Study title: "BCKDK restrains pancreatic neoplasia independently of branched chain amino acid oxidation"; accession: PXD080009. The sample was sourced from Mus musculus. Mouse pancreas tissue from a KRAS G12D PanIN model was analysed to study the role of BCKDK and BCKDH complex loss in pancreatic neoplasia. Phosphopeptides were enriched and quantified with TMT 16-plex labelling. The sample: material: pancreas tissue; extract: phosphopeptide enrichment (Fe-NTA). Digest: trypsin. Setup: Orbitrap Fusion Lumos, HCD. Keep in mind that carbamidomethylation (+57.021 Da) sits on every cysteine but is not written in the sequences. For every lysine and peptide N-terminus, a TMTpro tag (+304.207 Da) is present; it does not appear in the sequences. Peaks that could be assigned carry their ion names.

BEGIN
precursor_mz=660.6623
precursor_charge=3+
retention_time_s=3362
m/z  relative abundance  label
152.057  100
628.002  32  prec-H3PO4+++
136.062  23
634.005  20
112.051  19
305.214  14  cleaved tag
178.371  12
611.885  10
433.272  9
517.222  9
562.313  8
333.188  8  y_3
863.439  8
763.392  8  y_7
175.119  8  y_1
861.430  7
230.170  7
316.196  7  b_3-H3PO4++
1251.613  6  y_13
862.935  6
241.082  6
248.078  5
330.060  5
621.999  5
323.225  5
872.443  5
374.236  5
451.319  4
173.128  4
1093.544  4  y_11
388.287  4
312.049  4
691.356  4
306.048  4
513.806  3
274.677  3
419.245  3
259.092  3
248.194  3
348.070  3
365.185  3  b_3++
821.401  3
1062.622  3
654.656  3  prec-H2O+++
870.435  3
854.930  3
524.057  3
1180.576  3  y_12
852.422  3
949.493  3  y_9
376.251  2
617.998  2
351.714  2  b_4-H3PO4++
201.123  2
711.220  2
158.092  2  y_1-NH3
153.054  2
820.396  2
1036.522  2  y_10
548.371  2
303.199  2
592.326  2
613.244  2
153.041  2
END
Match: S[Phospho]RTASGSSVTSLEGTR [0.55]; or SRT[Phospho]ASGSSVTSLEGTR [0.45]
The doubt is over which residue is modified.
Precursor neutral mass: 1978.965 Da